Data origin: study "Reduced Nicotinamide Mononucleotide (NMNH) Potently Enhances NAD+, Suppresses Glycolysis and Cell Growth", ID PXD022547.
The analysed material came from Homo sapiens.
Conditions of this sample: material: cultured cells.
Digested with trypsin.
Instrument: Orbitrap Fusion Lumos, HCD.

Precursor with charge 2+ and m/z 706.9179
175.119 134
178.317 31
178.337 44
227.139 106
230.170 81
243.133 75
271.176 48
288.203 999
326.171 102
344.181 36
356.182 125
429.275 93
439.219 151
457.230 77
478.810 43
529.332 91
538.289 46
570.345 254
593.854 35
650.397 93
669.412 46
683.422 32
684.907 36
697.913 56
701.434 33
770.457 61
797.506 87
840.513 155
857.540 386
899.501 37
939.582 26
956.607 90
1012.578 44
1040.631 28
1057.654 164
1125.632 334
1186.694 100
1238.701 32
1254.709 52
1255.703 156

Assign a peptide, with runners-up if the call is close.
[Acetyl]-ALETVPK[TMT6plex]DLR 99%

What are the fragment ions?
[(175.119, "y(1)"), (227.139, "b(2)"), (230.170, "intact tag"), (243.133, "int LE"), (271.176, "y(2)-NH3"), (288.203, "y(2)"), (326.171, "int LET-H2O"), (344.181, "int LET"), (356.182, "b(3)"), (429.275, "y(5)++"), (439.219, "b(4)-H2O"), (457.230, "b(4)"), (478.810, "y(6)++"), (529.332, "y(7)++"), (538.289, "b(5)-H2O"), (570.345, "int PK[TMT6plex]D"), (593.854, "y(8)++"), (650.397, "y(9)++"), (669.412, "int VPK[TMT6plex]D"), (697.913, "p-H2O++"), (840.513, "y(5)-NH3"), (857.540, "y(5)"), (939.582, "y(6)-NH3"), (956.607, "y(6)"), (1040.631, "y(7)-NH3"), (1057.654, "y(7)"), (1125.632, "b(8)"), (1186.694, "y(8)")]

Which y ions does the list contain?
y1, y2, y5, y6, y7, y8 and y9.